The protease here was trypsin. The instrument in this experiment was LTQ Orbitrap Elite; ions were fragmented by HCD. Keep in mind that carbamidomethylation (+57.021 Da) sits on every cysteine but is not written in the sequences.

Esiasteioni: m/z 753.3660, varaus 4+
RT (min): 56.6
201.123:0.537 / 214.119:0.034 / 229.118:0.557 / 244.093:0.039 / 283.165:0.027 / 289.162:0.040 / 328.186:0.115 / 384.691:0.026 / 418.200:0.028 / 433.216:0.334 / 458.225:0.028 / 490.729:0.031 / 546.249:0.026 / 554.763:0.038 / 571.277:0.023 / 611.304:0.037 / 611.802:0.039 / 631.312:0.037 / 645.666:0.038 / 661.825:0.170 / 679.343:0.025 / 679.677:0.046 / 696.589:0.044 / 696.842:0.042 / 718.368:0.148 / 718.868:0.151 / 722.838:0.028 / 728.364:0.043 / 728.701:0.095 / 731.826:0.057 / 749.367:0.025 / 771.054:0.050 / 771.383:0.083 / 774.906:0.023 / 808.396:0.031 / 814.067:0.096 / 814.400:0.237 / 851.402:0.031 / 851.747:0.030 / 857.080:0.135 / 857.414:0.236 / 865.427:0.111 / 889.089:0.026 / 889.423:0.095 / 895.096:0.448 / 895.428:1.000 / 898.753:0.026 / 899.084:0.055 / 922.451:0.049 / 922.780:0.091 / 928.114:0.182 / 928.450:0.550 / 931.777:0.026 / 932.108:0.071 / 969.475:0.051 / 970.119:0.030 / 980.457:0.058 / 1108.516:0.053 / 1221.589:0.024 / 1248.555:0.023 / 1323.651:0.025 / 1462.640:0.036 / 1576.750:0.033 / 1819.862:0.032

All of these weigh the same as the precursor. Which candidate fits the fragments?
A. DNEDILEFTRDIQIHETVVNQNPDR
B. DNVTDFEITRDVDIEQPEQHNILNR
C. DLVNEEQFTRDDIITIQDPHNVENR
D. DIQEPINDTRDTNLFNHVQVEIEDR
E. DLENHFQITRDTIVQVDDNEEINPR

C fits best.

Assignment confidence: 99%
Fragment assignments:
- b15^2, 895.428
- b2, 229.118
- y23^3 M+1, 928.450
- a2, 201.123
- y22^3, 895.096
- y7^2, 433.216
- y20^3 M+1, 814.400
- y21^3 M+1, 857.414
- y23^3, 928.114
- y11^2, 661.825
- y12^2 M+1, 718.868
- y12^2, 718.368
- y21^3, 857.080
- b3, 328.186
- y7, 865.427
- y20^3, 814.067
- y18^3 M+1, 728.701
- y19^3 M+1, 771.383
- y8, 980.457
- b12^2, 731.826
- y9, 1108.516
- y19^3, 771.054
- y17^3 M+1, 679.677
- y18^3, 728.364
- y2, 289.162
- y10^2 M+1, 611.802
- internal NE, 244.093
- y16^3, 645.666
- y9^2, 554.763
- y5, 631.312
- y10^2, 611.304
- b12, 1462.640
- internal VN, 214.119
- y8^2, 490.729
- internal TIQD, 458.225
- y3, 418.200
- y6^2, 384.691
- y9-17^2, 546.249
- y17^3, 679.343
- y10, 1221.589
- b5, 571.277
- y13^2, 774.906